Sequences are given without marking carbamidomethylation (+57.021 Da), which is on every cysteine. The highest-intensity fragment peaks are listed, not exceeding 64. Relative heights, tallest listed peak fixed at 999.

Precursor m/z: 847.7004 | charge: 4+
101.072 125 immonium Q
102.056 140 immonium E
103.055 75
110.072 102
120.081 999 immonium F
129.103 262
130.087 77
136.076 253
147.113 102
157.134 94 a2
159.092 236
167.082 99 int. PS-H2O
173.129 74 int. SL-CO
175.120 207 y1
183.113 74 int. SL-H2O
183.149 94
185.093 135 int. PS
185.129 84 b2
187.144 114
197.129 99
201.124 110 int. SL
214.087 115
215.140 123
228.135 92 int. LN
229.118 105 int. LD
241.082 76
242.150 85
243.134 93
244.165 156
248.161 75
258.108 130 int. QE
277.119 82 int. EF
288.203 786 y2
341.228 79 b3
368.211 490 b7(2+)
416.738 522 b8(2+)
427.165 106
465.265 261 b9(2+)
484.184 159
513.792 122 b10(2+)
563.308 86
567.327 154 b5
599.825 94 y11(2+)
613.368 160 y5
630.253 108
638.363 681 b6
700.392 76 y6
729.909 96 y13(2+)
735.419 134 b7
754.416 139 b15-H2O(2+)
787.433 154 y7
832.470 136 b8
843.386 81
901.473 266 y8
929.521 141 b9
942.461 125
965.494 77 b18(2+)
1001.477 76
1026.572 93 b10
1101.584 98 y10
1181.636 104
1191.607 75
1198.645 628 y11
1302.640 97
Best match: ALRPEAPPPPPPAFSFQEFLPSLNSSPLDIR [99%]
Modified residues: none
Chemical formula: C158H239N39O44
Precursor mass error: +1.8 ppm
Share of listed intensity explained: 72%
Cleavages seen: 17 of 30
Measured neutral mass: 3386.772 Da

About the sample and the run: The origin of the sample is Homo sapiens. Recorded for this sample: material: peripheral blood mononuclear cells; treatment: untreated control; extract: cytoplasmic proteins; method: LC-MS/MS, Q Exactive. Digestion was done with trypsin. The fragmentation method was HCD.